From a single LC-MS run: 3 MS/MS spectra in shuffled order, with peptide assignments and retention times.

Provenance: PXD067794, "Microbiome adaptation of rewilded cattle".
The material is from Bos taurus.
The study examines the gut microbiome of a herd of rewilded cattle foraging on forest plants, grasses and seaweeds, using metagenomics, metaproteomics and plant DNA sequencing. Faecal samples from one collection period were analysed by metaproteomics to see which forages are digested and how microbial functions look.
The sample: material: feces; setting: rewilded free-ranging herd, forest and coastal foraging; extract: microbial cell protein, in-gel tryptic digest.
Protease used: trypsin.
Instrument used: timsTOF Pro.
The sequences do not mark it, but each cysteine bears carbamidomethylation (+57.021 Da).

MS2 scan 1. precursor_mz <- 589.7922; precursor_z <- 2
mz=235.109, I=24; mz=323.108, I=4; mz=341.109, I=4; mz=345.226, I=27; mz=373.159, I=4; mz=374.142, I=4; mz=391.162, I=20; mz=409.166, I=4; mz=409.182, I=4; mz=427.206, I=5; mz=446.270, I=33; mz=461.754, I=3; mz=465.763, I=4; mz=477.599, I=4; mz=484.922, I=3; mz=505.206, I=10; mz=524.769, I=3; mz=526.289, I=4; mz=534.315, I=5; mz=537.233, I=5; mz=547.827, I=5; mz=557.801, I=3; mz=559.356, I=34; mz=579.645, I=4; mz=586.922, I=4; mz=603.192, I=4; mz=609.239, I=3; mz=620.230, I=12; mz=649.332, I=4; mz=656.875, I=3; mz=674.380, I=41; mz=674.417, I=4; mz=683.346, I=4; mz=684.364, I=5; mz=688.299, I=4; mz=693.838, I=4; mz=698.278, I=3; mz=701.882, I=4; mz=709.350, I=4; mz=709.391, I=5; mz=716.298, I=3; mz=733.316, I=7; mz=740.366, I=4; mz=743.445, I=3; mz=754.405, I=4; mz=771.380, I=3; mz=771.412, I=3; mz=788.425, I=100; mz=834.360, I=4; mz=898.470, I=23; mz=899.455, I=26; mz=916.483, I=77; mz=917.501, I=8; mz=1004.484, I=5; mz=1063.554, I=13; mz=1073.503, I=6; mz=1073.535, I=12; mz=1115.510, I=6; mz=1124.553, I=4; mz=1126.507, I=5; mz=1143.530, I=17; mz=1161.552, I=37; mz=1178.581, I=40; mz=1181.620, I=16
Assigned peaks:
| m/z | ion |
|---|---|
| 345.226 | y3 |
| 446.270 | y4 |
| 559.356 | y5 |
| 674.380 | y6 |
| 788.425 | y7 |
| 916.483 | y8 |
| 1063.554 | y9 |
| 391.162 | b3 |
| 505.206 | b4 |
| 620.230 | b5 |
| 733.316 | b6 |
| 834.360 | b7 |
| 898.470 | y8-H2O |
| 899.455 | y8-NH3 |
| 235.109 | a2 |
| 1178.581 | precursor |
What it could be:
- DFQNDITGIR, 99%
Recorded at 39.7 min

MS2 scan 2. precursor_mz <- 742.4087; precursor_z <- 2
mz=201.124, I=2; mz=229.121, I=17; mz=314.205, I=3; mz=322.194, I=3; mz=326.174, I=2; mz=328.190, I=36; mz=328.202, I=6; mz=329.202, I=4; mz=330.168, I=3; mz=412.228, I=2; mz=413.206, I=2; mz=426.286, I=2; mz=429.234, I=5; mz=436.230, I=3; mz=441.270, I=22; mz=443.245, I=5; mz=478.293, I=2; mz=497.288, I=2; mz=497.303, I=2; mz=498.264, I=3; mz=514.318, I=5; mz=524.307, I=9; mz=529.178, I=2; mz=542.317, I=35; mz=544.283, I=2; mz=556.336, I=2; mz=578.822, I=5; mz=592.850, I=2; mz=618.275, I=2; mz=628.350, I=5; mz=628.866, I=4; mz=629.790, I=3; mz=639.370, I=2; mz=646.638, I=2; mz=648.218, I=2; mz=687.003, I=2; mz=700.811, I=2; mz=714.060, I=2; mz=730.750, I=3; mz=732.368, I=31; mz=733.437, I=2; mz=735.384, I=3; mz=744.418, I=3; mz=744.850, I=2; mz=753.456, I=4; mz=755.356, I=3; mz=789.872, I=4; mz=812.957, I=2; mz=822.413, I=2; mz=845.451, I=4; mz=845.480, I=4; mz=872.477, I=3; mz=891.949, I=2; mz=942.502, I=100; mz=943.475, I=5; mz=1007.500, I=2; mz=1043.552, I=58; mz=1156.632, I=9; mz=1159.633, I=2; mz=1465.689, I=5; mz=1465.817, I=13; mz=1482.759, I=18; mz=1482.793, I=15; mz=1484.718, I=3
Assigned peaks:
| m/z | ion |
|---|---|
| 732.368 | y6 |
| 845.451 | y7 |
| 942.502 | y8 |
| 1043.552 | y9 |
| 1156.632 | y10 |
| 578.822 | y10^2 |
| 628.350 | y11^2 |
| 229.121 | b2 |
| 328.190 | b3 |
| 441.270 | b4 |
| 542.317 | b5 |
| 639.370 | b6 |
| 524.307 | b5-H2O |
| 201.124 | a2 |
| 314.205 | int VIT |
What it could be:
- DLVITPIPSFPER, 99%
Recorded at 68.2 min

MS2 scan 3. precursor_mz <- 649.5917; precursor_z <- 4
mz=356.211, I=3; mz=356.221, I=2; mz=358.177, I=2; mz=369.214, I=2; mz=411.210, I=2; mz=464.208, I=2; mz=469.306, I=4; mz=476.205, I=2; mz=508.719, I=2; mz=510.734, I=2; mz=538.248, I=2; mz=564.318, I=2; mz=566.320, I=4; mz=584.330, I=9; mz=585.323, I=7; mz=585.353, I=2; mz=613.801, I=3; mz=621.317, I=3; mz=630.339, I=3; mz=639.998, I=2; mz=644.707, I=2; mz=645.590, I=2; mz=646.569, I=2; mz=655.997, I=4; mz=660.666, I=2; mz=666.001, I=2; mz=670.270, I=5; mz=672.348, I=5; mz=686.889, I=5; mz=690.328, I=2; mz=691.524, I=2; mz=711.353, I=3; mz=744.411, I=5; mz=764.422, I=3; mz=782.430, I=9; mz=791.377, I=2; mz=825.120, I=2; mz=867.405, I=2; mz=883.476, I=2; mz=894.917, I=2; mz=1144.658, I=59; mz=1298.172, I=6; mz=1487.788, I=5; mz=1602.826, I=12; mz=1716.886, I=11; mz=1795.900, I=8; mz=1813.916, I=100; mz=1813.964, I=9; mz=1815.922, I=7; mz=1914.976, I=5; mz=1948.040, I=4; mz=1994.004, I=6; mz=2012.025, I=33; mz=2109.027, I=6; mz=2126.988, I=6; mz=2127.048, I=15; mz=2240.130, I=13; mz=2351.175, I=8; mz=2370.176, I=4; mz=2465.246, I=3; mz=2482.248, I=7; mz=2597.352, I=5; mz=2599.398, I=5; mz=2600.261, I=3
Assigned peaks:
| m/z | ion |
|---|---|
| 1144.658 | y10 |
| 630.339 | y11^2 |
| 686.889 | y12^2 |
| 1487.788 | y13 |
| 744.411 | y13^2 |
| 1602.826 | y14 |
| 1716.886 | y15 |
| 1813.916 | y16 |
| 1914.976 | y17 |
| 2012.025 | y18 |
| 2127.048 | y19 |
| 2240.130 | y20 |
| 2482.248 | y22 |
| 621.317 | y22^4 |
| 356.221 | b3 |
| 469.306 | b4 |
| 584.330 | b5 |
| 782.430 | b7 |
| 564.318 | y10-NH3^2 |
| 1795.900 | y16-H2O |
| 1994.004 | y18-H2O |
| 2109.027 | y19-H2O |
| 2351.175 | y21-H2O |
| 2465.246 | y22-NH3 |
| 566.320 | b5-H2O |
| 764.422 | b7-H2O |
| 1298.172 | precursor^2 |
| 670.270 | int PNDDLD |
What it could be:
- LLELDPTPNDDLDPGTRKPVSFR, 99%
Recorded at 49.5 min